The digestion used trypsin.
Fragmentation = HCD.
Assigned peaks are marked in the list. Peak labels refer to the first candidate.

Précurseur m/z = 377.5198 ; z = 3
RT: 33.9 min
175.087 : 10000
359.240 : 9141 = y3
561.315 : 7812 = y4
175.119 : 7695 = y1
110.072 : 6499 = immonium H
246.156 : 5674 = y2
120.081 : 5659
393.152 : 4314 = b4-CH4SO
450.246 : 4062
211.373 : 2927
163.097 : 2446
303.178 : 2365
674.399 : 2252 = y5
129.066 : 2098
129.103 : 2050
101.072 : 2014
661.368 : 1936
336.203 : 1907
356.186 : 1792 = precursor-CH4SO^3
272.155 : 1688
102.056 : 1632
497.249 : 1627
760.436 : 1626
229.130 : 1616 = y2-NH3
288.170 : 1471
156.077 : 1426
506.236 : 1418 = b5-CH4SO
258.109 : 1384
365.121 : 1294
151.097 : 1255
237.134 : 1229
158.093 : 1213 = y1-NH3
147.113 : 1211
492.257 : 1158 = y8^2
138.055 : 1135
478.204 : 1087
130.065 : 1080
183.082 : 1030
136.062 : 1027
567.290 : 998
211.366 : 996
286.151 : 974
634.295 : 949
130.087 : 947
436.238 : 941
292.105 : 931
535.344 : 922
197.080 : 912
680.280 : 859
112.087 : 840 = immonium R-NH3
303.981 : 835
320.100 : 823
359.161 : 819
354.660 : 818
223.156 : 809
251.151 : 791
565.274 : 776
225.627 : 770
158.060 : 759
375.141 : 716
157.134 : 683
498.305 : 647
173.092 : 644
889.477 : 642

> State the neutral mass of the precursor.
1129.538 Da, where the mass equals 3 times (m/z − 1.00728).

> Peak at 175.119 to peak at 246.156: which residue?
Spacing 71.037 -> alanine (A), residue mass 71.037.

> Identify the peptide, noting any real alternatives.
M[Oxidation]GDHLW[Oxidation]IAR, strong